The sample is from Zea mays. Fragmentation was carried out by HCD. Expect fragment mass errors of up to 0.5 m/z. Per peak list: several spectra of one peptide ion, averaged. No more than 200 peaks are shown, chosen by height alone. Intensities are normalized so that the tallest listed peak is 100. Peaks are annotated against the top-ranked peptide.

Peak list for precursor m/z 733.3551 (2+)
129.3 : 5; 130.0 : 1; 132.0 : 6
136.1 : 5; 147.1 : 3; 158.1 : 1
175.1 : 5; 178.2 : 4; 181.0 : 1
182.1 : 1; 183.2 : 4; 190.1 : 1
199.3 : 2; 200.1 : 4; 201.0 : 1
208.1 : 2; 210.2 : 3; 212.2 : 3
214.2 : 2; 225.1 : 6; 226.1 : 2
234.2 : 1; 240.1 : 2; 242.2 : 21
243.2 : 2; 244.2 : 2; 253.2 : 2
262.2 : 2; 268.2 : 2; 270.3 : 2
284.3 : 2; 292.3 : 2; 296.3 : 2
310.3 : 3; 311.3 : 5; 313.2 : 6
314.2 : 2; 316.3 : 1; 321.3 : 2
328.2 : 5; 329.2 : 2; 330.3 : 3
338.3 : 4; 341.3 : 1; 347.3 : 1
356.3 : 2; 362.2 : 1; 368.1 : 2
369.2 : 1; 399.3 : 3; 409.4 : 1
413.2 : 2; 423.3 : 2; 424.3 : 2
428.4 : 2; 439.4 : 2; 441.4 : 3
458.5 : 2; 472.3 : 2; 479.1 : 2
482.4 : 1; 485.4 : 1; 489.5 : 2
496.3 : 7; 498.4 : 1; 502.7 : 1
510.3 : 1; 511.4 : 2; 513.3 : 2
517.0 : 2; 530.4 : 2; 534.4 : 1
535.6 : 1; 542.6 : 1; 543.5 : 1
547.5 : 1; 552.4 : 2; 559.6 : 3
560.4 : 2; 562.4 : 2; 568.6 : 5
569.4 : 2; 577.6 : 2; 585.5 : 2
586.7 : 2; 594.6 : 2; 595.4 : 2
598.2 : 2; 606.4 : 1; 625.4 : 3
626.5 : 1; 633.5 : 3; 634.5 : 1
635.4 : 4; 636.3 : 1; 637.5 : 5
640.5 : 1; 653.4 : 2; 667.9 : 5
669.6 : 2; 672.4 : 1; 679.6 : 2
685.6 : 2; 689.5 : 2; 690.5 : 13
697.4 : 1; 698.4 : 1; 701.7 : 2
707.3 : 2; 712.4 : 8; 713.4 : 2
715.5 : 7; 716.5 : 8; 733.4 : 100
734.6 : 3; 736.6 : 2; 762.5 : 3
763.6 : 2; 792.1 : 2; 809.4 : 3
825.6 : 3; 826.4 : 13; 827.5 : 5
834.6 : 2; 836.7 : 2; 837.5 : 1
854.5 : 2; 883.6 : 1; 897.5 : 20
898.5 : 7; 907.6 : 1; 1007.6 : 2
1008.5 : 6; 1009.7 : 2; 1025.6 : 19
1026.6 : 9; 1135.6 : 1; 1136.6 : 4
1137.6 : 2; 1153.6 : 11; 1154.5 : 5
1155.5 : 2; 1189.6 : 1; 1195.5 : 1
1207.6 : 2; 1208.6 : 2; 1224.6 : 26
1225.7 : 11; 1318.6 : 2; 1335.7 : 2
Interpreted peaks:
136.1 Imm-Y
175.1 y1
214.2 a2
225.1 b2-17
242.2 b2
296.3 b3-17
313.2 b3
338.3 y2
409.4 y3
423.3 b4-18
441.4 b4
496.3 y4
552.4 b5-17
625.4 y5
626.5 y5 iso1
640.5 b6
712.4 y6
713.4 y6 iso1
809.4 y7-17
826.4 y7
827.5 y7 iso1
897.5 y8
898.5 y8 iso1
1007.6 y9-18
1008.5 y9-17
1009.7 y9-17 iso1
1025.6 y9
1026.6 y9 iso1
1135.6 y10-18
1136.6 y10-17
1137.6 y10-17 iso1
1153.6 y10
1154.5 y10 iso1
1207.6 y11-17
1208.6 y11-17 iso1
1224.6 y11
1225.7 y11 iso1
Rank 1: LQAQQANSESAYR
Estimated confidence: 0.99
PTMs: none
Formula: C60H96N20O23
Residues the ladder does not order: L1-Q2